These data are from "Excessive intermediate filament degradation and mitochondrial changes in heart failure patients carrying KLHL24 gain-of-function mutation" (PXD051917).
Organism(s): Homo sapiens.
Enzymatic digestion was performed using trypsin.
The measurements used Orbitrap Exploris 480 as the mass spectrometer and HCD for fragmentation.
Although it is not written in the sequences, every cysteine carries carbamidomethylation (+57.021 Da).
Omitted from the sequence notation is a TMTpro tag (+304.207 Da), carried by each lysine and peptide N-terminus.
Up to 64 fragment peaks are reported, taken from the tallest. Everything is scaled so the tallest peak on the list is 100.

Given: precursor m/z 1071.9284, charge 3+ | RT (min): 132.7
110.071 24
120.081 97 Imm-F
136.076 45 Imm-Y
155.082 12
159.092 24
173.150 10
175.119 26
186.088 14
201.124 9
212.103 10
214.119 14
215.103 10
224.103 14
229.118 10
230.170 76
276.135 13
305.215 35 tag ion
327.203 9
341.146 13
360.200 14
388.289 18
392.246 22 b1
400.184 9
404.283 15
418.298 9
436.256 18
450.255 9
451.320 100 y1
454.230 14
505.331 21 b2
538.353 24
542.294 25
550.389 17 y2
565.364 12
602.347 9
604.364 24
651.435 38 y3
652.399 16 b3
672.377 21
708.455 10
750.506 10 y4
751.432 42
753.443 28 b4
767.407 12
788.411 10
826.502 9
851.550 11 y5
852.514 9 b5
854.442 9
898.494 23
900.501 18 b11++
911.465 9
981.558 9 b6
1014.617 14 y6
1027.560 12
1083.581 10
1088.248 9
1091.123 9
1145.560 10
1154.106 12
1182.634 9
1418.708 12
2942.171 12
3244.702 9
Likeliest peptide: SIFTVEGAEKEDEGVYTVTVK
Conf.: very high
Mods: only the fixed ones; Formula: C126[13C]21H236N26[15N]6O46; Calculated monoisotopic mass: 3212.7638 Da; Precursor mass error: -0.1 ppm; Share of listed intensity explained: 40%; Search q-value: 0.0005; Neutral mass: 3212.763 Da